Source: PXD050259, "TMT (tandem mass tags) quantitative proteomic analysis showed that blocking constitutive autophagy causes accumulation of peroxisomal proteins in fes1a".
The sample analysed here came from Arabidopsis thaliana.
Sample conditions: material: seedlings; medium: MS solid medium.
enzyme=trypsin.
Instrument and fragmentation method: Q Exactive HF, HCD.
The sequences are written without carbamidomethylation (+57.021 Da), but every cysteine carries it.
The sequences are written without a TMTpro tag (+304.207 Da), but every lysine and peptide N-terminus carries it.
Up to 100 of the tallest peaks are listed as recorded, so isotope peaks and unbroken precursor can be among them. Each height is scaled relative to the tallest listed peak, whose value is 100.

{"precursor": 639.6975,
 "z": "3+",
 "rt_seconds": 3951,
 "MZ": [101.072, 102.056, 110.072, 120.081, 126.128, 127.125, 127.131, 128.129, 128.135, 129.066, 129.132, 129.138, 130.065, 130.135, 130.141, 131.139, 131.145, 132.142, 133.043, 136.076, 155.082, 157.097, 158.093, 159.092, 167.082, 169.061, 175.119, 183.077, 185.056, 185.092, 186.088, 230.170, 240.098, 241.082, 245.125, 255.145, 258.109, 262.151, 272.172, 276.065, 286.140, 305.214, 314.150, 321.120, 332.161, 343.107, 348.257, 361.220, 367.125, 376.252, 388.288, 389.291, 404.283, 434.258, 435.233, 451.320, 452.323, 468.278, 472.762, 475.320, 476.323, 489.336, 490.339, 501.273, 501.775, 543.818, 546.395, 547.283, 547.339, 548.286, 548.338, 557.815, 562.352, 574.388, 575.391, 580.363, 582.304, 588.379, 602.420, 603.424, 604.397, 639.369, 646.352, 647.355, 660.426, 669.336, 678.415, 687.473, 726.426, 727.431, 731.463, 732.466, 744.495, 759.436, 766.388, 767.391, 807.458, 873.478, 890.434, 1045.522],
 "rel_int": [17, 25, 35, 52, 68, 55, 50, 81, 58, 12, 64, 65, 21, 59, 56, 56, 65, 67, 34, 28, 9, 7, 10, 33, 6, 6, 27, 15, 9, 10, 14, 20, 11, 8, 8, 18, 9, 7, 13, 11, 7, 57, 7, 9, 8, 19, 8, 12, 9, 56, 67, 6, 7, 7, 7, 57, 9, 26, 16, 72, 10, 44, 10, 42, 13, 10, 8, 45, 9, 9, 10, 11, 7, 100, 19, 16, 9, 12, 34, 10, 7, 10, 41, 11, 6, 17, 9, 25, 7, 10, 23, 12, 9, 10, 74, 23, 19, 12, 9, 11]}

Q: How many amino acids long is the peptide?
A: Number of residues: 16.

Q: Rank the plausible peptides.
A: AVVIGQGDNLVGEVSR
Certainty: confident
Not ruled out: none in contention

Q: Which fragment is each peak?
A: immonium Q (101.072), immonium E (102.056), tag reporter (126.128), tag reporter (127.125), tag reporter (127.131), tag reporter (128.129), tag reporter (128.135), tag reporter (129.132), tag reporter (129.138), tag reporter (130.135), tag reporter (130.141), tag reporter (131.139), tag reporter (131.145), tag reporter (132.142), y1-NH3 (158.093), y1 (175.119), y2-NH3 (245.125), y2 (262.151), VGE internal (286.140), cleaved tag (305.214), a1 (348.257), y3 (361.220), b1 (376.252), b2 (475.320), b2 M+1 (476.323), a3 (546.395), y5 (547.283), y5 M+1 (548.286), b3 (574.388), b3 M+1 (575.391), y6 (646.352), y6 M+1 (647.355), b4 (687.473), b5 (744.495), y7 (759.436), y8 (873.478), y10 (1045.522)

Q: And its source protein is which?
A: NAD(P)-binding Rossmann-fold superfamily protein (ROQH, F4JSP1), residues 261 to 276; it is shared, with other genes numbering 3.

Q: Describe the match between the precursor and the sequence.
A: The calculated m/z equals 639.6957; accordingly, the error equals +2.9 ppm.

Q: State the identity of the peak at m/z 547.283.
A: For m/z 547.283, the assignment is y5: the last 5 residues (GEVSR), charge 1+.